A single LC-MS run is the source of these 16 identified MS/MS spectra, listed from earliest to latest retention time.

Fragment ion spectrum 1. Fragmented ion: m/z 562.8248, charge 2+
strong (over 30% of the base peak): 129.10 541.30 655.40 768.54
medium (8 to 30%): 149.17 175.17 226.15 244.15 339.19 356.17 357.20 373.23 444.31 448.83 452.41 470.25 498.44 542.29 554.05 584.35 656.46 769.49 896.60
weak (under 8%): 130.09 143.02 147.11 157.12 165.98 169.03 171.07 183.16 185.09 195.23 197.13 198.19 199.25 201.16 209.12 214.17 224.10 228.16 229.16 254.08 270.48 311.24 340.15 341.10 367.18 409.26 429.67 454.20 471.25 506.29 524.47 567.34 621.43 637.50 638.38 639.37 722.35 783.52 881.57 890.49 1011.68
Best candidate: LDKLNPAPTR, probability 99%
Cleavages seen: 8 of 9
Fragment annotation: {"175.17": "y1", "373.23": "y3", "444.31": "y4", "541.30": "y5", "655.40": "y6", "768.54": "y7", "896.60": "y8", "448.83": "y8(2+)", "1011.68": "y9", "506.29": "y9(2+)", "229.16": "b2", "357.20": "b3", "470.25": "b4", "584.35": "b5", "157.12": "y1-H2O", "356.17": "y3-NH3", "638.38": "y6-NH3", "339.19": "b3-H2O", "452.41": "b4-H2O", "567.34": "b5-NH3", "201.16": "a2", "554.05": "precursor-H2O(2+)", "471.25": "b4 isotope", "542.29": "y5 isotope", "639.37": "y6-NH3 isotope", "656.46": "y6 isotope", "769.49": "y7 isotope"}

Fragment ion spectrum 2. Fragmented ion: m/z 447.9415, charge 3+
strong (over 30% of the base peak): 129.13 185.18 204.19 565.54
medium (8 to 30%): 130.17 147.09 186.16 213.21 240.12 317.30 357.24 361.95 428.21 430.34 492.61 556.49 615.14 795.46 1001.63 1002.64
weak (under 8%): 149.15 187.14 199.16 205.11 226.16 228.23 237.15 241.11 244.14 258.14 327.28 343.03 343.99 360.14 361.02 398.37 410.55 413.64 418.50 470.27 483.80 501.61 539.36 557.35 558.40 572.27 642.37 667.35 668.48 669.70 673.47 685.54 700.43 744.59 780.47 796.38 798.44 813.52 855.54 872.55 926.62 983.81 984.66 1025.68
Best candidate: IVKEQADKILGK, probability 99%
Cleavages seen: 10 of 11
Protein match: Citrate synthase (gltA, A0R417)
Protein positions: 325-336
Fragment annotation: {"147.09": "y1", "204.19": "y2", "317.30": "y3", "430.34": "y4", "673.47": "y6", "744.59": "y7", "872.55": "y8", "1001.63": "y9", "565.54": "y10(2+)", "615.14": "y11(2+)", "213.21": "b2", "470.27": "b4", "1025.68": "b9", "129.13": "y1-H2O", "855.54": "y8-NH3", "556.49": "y10-H2O(2+)", "185.18": "a2", "1002.64": "y9 isotope"}

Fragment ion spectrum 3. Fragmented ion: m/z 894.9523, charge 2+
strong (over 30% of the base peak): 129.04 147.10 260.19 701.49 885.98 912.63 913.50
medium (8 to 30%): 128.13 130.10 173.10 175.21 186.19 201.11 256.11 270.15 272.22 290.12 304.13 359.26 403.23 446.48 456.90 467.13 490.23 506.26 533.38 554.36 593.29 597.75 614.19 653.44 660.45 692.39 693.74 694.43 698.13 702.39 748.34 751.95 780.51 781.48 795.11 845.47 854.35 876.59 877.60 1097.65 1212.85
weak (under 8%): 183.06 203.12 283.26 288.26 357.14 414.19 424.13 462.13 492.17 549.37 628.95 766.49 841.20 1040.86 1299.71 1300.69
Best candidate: VTSDSSDGKPNPASSVLK, probability 99%
Cleavages seen: 13 of 17
Protein match: Acyl-CoA dehydrogenase (MSMEI_6339, I7FN87)
Protein positions: 298-315
Fragment annotation: {"147.10": "y1", "359.26": "y3", "446.48": "y4", "533.38": "y5", "701.49": "y7", "912.63": "y9", "456.90": "y9(2+)", "1097.65": "y11", "1299.71": "y13", "795.11": "y16(2+)", "845.47": "y17(2+)", "201.11": "b2", "288.26": "b3", "403.23": "b4", "490.23": "b5", "692.39": "b7", "593.29": "b12(2+)", "628.95": "b13(2+)", "129.04": "y1-H2O", "183.06": "b2-H2O", "270.15": "b3-H2O", "173.10": "a2", "462.13": "a5", "260.19": "y2 or a3", "885.98": "precursor-H2O(2+)", "702.39": "y7 isotope", "913.50": "y9 isotope", "1300.69": "y13 isotope"}

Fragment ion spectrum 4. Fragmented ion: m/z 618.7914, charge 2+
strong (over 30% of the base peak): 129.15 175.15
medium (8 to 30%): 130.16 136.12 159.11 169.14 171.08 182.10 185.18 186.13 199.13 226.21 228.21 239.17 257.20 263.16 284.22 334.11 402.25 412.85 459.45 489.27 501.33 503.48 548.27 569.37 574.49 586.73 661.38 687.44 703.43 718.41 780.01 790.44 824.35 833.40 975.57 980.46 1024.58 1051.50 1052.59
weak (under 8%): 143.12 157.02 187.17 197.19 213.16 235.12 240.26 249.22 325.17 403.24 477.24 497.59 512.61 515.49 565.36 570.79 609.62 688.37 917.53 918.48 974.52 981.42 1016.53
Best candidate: GKAFDNDAGWR, probability 99%
Cleavages seen: 6 of 10
Protein match: Exodeoxyribonuclease III Xth (MSMEI_1617, I7G647)
Protein positions: 222-232
Fragment annotation: {"175.15": "y1", "489.27": "y4", "718.41": "y6", "833.40": "y7", "980.46": "y8", "1051.50": "y9", "186.13": "b2", "257.20": "b3", "129.15": "b3(2+)", "169.14": "b2-NH3", "239.17": "b3-H2O", "501.33": "b5-H2O", "159.11": "W immonium", "981.42": "y8 isotope", "1052.59": "y9 isotope"}

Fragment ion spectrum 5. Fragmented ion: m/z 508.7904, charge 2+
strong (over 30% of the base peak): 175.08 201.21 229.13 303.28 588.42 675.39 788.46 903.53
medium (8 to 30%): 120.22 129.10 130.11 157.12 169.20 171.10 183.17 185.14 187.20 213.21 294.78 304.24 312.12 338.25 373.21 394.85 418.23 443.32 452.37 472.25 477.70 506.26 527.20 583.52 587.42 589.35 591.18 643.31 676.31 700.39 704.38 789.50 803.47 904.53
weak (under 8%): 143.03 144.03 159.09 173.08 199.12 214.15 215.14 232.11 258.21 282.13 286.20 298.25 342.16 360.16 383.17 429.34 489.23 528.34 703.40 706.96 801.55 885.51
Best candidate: IDLSGLDKR, probability 99%
Cleavages seen: 7 of 8
Protein match: Glycerate kinase (MSMEG_2528, A0QVC7)
Protein positions: 174-182
Fragment annotation: {"175.08": "y1", "303.28": "y2", "418.23": "y3", "588.42": "y5", "294.78": "y5(2+)", "675.39": "y6", "338.25": "y6(2+)", "788.46": "y7", "394.85": "y7(2+)", "903.53": "y8", "452.37": "y8(2+)", "229.13": "b2", "342.16": "b3", "429.34": "b4", "157.12": "y1-H2O", "286.20": "y2-NH3", "885.51": "y8-H2O", "201.21": "a2", "589.35": "y5 isotope", "676.31": "y6 isotope", "789.50": "y7 isotope", "904.53": "y8 isotope"}

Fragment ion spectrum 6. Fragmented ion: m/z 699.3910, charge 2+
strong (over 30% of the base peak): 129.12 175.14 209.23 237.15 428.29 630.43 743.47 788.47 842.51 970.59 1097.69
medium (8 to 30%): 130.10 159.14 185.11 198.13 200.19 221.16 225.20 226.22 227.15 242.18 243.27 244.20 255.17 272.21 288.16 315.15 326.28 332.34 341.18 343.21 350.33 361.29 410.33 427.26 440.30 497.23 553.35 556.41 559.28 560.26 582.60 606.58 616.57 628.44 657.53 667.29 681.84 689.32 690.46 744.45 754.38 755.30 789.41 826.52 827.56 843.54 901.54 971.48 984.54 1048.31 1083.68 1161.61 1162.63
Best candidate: ADKLQVLASEAPR, probability 99%
Cleavages seen: 10 of 12
Protein match: Amino acid-binding ACT (MSMEI_2303, I7FJ13)
Protein positions: 102-114
Fragment annotation: {"175.14": "y1", "272.21": "y2", "343.21": "y3", "559.28": "y5", "630.43": "y6", "743.47": "y7", "842.51": "y8", "970.59": "y9", "1083.68": "y10", "606.58": "y11(2+)", "315.15": "b3", "428.29": "b4", "556.41": "b5", "255.17": "y2-NH3", "410.33": "b4-H2O", "159.14": "a2", "744.45": "y7 isotope", "843.54": "y8 isotope", "971.48": "y9 isotope"}

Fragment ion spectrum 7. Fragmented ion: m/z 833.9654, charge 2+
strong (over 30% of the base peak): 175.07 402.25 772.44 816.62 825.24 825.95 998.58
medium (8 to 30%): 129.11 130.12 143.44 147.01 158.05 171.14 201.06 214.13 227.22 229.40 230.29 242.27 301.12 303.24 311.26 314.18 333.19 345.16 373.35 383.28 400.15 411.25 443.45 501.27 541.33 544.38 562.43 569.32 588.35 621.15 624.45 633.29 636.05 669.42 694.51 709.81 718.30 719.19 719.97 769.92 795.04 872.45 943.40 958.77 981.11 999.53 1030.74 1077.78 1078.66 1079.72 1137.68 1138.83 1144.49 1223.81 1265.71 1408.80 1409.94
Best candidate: QISALRPELAGEAGVR, probability 99%
Cleavages seen: 8 of 15
Protein match: Carbamoyl phosphate synthase large chain (carB, A0QWS5)
Protein positions: 501-516
Fragment annotation: {"175.07": "y1", "402.25": "y4", "588.35": "y6", "772.44": "y8", "998.58": "y10", "769.92": "y15(2+)", "242.27": "b2", "400.15": "b4", "669.42": "b6", "1265.71": "b12", "314.18": "y3-NH3", "1408.80": "y14-NH3", "311.26": "b3-H2O", "383.28": "b4-NH3", "214.13": "a2", "301.12": "a3", "825.24": "precursor-H2O(2+)", "825.95": "precursor-NH3(2+)", "999.53": "y10 isotope"}

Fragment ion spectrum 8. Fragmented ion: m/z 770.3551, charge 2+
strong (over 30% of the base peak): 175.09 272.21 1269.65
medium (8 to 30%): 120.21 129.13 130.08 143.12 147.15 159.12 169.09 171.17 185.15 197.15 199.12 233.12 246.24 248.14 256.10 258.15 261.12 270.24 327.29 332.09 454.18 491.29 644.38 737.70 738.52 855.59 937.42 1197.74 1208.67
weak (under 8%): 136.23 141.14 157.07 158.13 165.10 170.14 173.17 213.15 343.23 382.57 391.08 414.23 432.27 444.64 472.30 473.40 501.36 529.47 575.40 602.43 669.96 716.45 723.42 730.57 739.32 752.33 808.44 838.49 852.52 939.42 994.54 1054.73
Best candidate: M[Oxidation]LAGDVVEM[Oxidation]ATGEGK, probability 90%
Cleavages seen: 6 of 14
Protein match: Protein translocase subunit SecA 2 (secA2, A0QYG9)
Protein positions: 101-115
Fragment annotation: {"147.15": "y1", "491.29": "y5", "838.49": "y8", "937.42": "y9", "1208.67": "y12", "261.12": "b2", "332.09": "b3", "129.13": "y1-H2O", "233.12": "a2", "575.40": "a6"}

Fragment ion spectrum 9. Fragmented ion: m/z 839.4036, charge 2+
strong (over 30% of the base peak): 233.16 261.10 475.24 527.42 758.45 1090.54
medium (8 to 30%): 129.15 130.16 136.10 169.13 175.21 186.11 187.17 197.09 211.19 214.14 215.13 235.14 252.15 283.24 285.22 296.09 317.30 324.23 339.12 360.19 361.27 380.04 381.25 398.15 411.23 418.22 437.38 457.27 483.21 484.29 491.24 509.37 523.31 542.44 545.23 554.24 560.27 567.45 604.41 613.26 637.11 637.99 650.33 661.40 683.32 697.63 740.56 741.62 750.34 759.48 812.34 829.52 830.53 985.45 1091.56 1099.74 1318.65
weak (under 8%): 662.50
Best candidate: M[Oxidation]IVDLPDTSTNDVNK, probability 90%
Cleavages seen: 1 of 14
Protein match: Oxppcycle protein OpcA (opcA, I7G8F6)
Protein positions: 1-15
Fragment annotation: {"1090.54": "y10", "129.15": "y1-H2O", "233.16": "a2", "560.27": "a5", "261.10": "y2 or b2", "360.19": "b3 or y3", "457.27": "y4-H2O or b4-H2O", "475.24": "y4 or b4", "1318.65": "y12 or b12", "1091.56": "y10 isotope"}

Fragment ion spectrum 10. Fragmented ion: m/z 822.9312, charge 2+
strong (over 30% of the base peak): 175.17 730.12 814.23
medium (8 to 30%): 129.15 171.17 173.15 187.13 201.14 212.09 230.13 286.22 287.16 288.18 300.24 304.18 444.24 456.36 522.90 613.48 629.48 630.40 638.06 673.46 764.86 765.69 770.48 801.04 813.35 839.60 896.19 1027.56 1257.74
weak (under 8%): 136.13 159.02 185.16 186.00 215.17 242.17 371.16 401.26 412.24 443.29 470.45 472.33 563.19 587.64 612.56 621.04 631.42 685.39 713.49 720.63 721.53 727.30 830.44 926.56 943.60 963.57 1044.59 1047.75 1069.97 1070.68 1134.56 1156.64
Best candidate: ADIATETLAEGLRER, probability 99%
Cleavages seen: 10 of 14
Fragment annotation: {"175.17": "y1", "304.18": "y2", "630.40": "y5", "830.44": "y7", "943.60": "y8", "522.90": "y9(2+)", "587.64": "y10(2+)", "638.06": "y11(2+)", "673.46": "y12(2+)", "730.12": "y13(2+)", "187.13": "b2", "300.24": "b3", "371.16": "b4", "286.22": "y2-H2O", "443.29": "y3-NH3", "613.48": "y5-NH3", "926.56": "y8-NH3", "1027.56": "y9-NH3", "1156.64": "y10-NH3", "1257.74": "y11-NH3", "159.02": "a2", "444.24": "a5", "814.23": "precursor-H2O(2+)", "631.42": "y5 isotope"}

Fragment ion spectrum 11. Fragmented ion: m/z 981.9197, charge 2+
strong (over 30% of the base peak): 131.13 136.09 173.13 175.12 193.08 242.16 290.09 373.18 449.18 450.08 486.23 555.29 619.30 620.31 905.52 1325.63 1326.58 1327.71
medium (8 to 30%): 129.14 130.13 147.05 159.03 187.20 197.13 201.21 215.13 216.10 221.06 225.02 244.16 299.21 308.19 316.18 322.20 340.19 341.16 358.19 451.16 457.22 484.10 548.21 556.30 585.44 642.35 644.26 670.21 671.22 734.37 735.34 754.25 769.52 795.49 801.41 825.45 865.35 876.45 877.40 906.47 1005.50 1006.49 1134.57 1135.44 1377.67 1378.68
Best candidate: EIDAGPTNNWMDPAEM[Oxidation]R, probability 99%
Cleavages seen: 7 of 16
Protein match: Phosphoenolpyruvate carboxykinase [GTP] (pckG, A0QP32)
Protein positions: 93-109
Fragment annotation: {"175.12": "y1", "322.20": "y2", "619.30": "y5", "734.37": "y6", "865.35": "y7", "358.19": "b3", "486.23": "b5", "225.02": "b2-H2O", "340.19": "b3-H2O", "1326.58": "b12-H2O", "215.13": "a2", "555.29": "a6", "159.03": "W immonium", "620.31": "y5 isotope", "1327.71": "b12-H2O isotope"}

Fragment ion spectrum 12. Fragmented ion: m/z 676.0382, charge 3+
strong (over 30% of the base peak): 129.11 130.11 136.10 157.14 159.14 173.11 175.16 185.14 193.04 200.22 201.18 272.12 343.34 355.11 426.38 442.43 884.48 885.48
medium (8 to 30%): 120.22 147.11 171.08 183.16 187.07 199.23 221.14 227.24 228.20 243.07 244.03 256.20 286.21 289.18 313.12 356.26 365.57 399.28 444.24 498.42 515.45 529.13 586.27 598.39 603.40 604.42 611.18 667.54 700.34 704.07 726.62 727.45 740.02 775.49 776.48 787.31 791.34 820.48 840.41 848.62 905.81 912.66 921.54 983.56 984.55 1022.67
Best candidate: ALMAGLASSLKVPSEEVPAR, probability 99%
Cleavages seen: 11 of 19
Protein match: Alanine--tRNA ligase (alaS, A0QWQ4)
Protein positions: 729-748
Fragment annotation: {"175.16": "y1", "343.34": "y3", "442.43": "y4", "286.21": "y5(2+)", "700.34": "y6", "787.31": "y7", "884.48": "y8", "983.56": "y9", "820.48": "y16(2+)", "921.54": "y18(2+)", "185.14": "b2", "444.24": "b5", "228.20": "y2-H2O", "726.62": "y14-H2O(2+)", "912.66": "y18-H2O(2+)", "157.14": "a2 or y1-H2O", "885.48": "y8 isotope"}

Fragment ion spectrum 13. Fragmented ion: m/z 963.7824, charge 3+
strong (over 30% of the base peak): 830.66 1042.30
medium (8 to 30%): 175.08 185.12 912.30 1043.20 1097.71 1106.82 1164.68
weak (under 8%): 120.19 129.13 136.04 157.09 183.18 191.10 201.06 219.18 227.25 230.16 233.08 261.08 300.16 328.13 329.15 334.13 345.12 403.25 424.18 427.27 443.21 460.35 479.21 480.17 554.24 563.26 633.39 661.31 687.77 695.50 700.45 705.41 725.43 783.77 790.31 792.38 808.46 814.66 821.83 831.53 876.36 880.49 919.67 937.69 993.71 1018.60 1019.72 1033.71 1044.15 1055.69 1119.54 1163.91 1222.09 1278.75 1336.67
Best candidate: FADNDDEPYYPINTEADRAVLAAYR, probability 99%
Cleavages seen: 11 of 24
Protein match: UDP-galactopyranose mutase (glf, I7GAR6)
Protein positions: 328-352
Fragment annotation: {"175.08": "y1", "480.17": "y4", "725.43": "y13(2+)", "830.66": "y15(2+)", "912.30": "y16(2+)", "993.71": "y17(2+)", "1042.30": "y18(2+)", "1106.82": "y19(2+)", "1278.75": "y22(2+)", "219.18": "b2", "334.13": "b3", "563.26": "b5", "157.09": "y1-H2O", "1097.71": "y19-H2O(2+)", "201.06": "b2-H2O", "661.31": "b6-NH3", "790.31": "b7-NH3", "191.10": "a2", "136.04": "Y immonium"}

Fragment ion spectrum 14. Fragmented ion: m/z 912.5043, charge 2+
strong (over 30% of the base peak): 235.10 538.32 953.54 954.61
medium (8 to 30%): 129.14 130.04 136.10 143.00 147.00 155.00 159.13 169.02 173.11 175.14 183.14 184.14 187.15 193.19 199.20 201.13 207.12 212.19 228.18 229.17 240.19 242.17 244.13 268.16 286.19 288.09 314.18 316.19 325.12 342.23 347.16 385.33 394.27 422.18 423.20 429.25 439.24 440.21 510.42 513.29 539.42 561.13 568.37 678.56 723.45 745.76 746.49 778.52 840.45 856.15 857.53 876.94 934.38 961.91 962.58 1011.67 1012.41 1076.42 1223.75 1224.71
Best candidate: YAVPGLGNVPLETGPLAR, probability 90%
Cleavages seen: 5 of 17
Protein match: Hydrogenase-2, large subunit (hybC, A0QUM7)
Protein positions: 345-362
Fragment annotation: {"175.14": "y1", "513.29": "y5", "953.54": "y9", "1223.75": "y12", "235.10": "b2", "228.18": "y2-H2O", "229.17": "y2-NH3", "342.23": "y3-NH3", "439.24": "y4-NH3", "316.19": "b3-H2O", "207.12": "a2", "954.61": "y9 isotope", "1224.71": "y12 isotope"}

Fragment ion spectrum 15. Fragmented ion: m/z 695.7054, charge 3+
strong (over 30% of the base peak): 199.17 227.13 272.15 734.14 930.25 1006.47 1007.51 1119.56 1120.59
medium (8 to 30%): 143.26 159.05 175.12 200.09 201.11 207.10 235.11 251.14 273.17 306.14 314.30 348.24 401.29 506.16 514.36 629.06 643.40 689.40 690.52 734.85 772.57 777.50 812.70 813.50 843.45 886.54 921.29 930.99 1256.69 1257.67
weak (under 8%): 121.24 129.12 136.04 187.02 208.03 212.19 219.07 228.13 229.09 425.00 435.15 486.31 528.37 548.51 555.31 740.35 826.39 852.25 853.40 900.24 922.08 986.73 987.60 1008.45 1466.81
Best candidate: LLSFASPLHLYAEEIEPR, probability 99%
Cleavages seen: 15 of 17
Protein match: Trehalase (MSMEG_4535, A0R0W9)
Protein positions: 607-624
Fragment annotation: {"175.12": "y1", "272.15": "y2", "401.29": "y3", "514.36": "y4", "643.40": "y5", "772.57": "y6", "843.45": "y7", "1006.47": "y8", "1119.56": "y9", "1256.69": "y10", "629.06": "y10(2+)", "1466.81": "y12", "734.14": "y12(2+)", "812.70": "y14(2+)", "886.54": "y15(2+)", "930.25": "y16(2+)", "986.73": "y17(2+)", "227.13": "b2", "314.30": "b3", "826.39": "y7-NH3", "199.17": "a2", "777.50": "y13(2+) or b14-H2O(2+)", "136.04": "Y immonium", "1007.51": "y8 isotope", "1120.59": "y9 isotope"}

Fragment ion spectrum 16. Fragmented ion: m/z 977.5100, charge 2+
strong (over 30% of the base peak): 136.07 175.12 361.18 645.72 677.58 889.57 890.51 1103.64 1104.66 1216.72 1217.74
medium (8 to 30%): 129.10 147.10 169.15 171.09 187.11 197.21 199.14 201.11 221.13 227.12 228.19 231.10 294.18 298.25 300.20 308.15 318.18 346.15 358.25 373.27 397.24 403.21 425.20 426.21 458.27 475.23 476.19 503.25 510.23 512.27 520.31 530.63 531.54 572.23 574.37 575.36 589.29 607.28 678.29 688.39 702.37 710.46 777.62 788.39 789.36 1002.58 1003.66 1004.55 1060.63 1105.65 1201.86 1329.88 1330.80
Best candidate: YGSTESLITITTLVNGER, probability 99%
Cleavages seen: 12 of 17
Protein match: Acyl-CoA synthase (MSMEG_5114, A0R2H4)
Protein positions: 272-289
Fragment annotation: {"175.12": "y1", "361.18": "y3", "475.23": "y4", "574.37": "y5", "788.39": "y7", "889.57": "y8", "1002.58": "y9", "1103.64": "y10", "1216.72": "y11", "1329.88": "y12", "221.13": "b2", "308.15": "b3", "458.27": "y4-NH3", "520.31": "b5-H2O", "607.28": "b6-H2O", "510.23": "a5", "710.46": "a7", "1003.66": "y9 isotope"}

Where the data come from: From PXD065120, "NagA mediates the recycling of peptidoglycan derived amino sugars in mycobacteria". Species of origin: Mycolicibacterium smegmatis. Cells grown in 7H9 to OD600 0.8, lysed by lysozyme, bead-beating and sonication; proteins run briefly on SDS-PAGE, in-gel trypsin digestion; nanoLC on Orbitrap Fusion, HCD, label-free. Digestion enzyme: trypsin. The peptides were measured on Orbitrap Fusion. MS2 resolution: low (0.5 m/z tolerance).